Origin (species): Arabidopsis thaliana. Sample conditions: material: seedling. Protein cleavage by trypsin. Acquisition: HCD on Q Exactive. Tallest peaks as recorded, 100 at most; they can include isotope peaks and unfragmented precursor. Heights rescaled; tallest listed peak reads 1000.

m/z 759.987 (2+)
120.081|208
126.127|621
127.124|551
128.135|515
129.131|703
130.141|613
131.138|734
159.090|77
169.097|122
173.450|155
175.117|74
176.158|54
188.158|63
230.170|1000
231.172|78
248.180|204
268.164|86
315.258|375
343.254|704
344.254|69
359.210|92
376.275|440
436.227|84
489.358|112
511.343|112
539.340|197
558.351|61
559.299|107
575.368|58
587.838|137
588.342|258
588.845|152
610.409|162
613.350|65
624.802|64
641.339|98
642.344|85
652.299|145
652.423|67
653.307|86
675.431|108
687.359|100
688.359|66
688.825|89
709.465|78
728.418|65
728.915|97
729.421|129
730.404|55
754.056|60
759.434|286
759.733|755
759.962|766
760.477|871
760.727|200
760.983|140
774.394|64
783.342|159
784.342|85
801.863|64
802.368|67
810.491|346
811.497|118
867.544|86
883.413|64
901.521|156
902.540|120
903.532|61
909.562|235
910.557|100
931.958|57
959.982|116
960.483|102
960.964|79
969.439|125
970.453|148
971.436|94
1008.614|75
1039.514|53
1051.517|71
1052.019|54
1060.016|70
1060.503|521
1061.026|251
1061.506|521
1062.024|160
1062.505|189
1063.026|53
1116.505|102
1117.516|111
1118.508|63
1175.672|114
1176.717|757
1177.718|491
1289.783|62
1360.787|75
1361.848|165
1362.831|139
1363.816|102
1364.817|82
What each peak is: tag reporter (126.127), tag reporter (127.124), tag reporter (128.135), tag reporter (129.131), tag reporter (130.141), tag reporter (131.138), cleaved tag (230.170), cleaved tag M+1 (231.172), PAV internal (268.164), a1 (315.258), b1 (343.254), b1 M+1 (344.254), y1 (376.275), b3 (511.343), y2 (539.340), b4 (610.409), y3 (652.423), y5 (810.491), y5 M+1 (811.497), b7 (867.544), y6 (909.562), y6 M+1 (910.557), y7 (1008.614), y9 (1176.717), y9 M+1 (1177.718)
Likeliest peptide: (+229.16)-LPAVVGTLYK(+229.16)
Assignment confidence: almost certain, 99%
PTMs: a TMT 6/10/11-plex tag on the N-terminus and a TMT 6/10/11-plex tag on K10; Molecular formula: C67[13C]8H125N13[15N]2O17; Calculated monoisotopic mass: 1517.9587 Da; Measured neutral mass: 1517.959 Da; Residues the ladder does not order: P2-A3, G6-T7
Likely co-fragmented peptide: (+229.16)-SNQQSGGGDVFSVMSEGFGR, charge 3, m/z 759.03; its peaks: y1 (175.117), y4 (436.227), b3 (559.299), b4 (687.359), b5 (774.394), y7 (783.342), y9 (969.439), y10 (1116.505)